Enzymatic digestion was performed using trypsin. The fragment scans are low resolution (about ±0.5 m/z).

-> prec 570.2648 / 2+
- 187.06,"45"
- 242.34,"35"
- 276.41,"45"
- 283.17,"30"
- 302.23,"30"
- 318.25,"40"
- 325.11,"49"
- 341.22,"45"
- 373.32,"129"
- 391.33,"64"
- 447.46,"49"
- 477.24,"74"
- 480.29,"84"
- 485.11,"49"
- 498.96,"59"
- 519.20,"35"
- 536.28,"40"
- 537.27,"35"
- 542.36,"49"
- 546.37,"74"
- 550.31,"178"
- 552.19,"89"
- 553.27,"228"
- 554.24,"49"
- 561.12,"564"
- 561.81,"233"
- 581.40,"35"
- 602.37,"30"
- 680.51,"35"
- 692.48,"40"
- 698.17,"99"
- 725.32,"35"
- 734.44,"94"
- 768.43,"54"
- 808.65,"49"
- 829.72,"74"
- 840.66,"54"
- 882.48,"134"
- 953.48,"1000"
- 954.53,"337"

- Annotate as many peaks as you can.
  953.48: y8
561.12: precursor-H2O 2+
954.53: y8 iso1
882.48: y7
373.32: b4
391.33: y3
187.06: b2
276.41: y2
536.28: y4-H2O

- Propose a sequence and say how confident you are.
  SVADNVYDEK
Posterior probability: 0.99

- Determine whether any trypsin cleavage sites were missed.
  Zero.

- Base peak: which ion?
  The ion y8 accounts for m/z 953.48: the last 8 residues (ADNVYDEK), charge 1+.